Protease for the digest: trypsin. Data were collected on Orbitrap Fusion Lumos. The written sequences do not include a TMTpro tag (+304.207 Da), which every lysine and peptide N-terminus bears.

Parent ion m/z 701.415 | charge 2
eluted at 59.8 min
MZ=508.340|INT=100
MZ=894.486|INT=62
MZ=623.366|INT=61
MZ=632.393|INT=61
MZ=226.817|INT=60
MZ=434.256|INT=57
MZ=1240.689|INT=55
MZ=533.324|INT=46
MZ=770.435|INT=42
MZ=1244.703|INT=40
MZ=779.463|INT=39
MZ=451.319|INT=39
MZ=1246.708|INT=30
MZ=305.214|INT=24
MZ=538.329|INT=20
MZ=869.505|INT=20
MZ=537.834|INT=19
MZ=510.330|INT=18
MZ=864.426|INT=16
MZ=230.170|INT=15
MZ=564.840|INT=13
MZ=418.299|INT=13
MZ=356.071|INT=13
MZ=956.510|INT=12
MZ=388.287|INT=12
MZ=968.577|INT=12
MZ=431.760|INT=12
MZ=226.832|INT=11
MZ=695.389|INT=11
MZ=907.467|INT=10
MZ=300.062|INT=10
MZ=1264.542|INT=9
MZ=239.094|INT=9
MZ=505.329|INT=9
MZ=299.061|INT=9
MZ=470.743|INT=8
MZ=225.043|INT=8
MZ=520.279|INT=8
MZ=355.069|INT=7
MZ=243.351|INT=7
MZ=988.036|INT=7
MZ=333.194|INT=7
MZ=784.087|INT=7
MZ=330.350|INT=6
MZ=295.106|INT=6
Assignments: cleaved tag 305.214; b1 434.256; y1 451.319; a2 505.329; y2 508.340; b2 533.324; y3 623.366; b3 632.393; y4 770.435; b4 779.463; y5 869.505; b5 894.486; y6 968.577
Proposed sequence: EVVFN(deam)GK (prob. 0.99)
Modifications: deamidation on N5 | From protein: Predicted metal-dependent hydrolase (Bd3303, Q6MI67) | Position in protein: 413-419 | Species: Bdellovibrio bacteriovorus | Observed mass: 1400.815 Da